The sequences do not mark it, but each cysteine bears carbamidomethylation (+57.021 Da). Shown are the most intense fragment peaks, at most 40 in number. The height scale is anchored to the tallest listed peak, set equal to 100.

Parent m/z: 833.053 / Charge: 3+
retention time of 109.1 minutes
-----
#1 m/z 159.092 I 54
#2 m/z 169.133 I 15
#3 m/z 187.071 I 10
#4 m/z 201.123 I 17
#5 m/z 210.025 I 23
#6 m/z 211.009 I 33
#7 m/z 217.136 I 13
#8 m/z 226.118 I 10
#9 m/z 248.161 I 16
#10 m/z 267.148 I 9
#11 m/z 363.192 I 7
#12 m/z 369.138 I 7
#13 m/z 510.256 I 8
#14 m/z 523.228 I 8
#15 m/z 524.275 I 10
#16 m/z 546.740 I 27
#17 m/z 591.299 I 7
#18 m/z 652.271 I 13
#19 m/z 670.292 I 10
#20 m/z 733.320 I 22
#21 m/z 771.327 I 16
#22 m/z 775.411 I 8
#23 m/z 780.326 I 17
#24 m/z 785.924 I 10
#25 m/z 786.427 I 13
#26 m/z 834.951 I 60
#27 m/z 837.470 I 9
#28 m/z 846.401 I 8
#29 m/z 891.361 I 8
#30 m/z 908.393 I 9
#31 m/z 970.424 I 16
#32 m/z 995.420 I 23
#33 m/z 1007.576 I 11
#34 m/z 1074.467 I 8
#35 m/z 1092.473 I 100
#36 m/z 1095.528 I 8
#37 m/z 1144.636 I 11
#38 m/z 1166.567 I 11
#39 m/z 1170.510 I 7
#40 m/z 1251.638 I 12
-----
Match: VLGEQTWIEYWPSQQECTSR 0.90
Chemical formula: C110H161N29O36S | Monoisotopic mass: 2496.1380 Da | Intensity explained: 42% | Cleavages seen: 6 of 19 | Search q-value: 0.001 | Neutral mass: 2496.137 Da | Peptide ends: one end was not made by the enzyme | Order not shown by the fragments: V1-W11, C17-R20
Fragment matches: 1092.473 is y9, 159.092 is imm(W), 546.740 is y9(2+), 995.420 is y8, 780.326 is y6, 652.271 is y5, 187.071 is internal GE, 908.393 is y7, 523.228 is y4, 891.361 is y7-17, 510.256 is b5-17, 1074.467 is y9-18

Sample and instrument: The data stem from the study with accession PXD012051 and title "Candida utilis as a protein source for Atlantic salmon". The sample is from Salmo salar. Sample details: material: blood plasma. Proteins were cut into peptides with trypsin. These spectra were measured on Q Exactive.